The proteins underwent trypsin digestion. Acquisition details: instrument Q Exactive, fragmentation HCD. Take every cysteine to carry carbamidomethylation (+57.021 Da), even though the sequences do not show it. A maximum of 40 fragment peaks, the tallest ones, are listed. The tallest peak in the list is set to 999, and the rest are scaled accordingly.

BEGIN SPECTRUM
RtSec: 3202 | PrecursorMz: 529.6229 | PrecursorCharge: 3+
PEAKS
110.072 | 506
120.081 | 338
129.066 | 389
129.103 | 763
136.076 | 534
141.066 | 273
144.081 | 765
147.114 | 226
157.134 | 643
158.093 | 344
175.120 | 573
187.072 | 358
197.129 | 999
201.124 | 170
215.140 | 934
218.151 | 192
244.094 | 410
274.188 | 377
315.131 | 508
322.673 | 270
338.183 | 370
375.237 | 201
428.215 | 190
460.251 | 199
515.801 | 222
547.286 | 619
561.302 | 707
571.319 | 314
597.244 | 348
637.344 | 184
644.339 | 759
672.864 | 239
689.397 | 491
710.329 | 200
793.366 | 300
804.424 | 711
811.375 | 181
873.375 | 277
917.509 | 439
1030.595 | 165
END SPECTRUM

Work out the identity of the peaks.
175.120 y1, 375.237 y3, 561.302 y5, 689.397 y6, 804.424 y7, 917.509 y8, 1030.595 y9, 515.801 y9²⁺, 637.344 y11²⁺, 672.864 y12²⁺, 158.093 y1-NH3, 571.319 y10-NH3²⁺, 215.140 a2, 315.131 int(ADQ), 428.215 int(IADQ)

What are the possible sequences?
EIADQLIDKGEVTR 99%

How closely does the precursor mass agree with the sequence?
Calculated m/z 529.6177 implies an error of +9.9 ppm.

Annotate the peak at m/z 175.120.
m/z 175.120 is y1: the last residue (R), charge 1+.

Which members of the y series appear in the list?
y1, y3, y5, y6, y7, y8, y9, y11 and y12.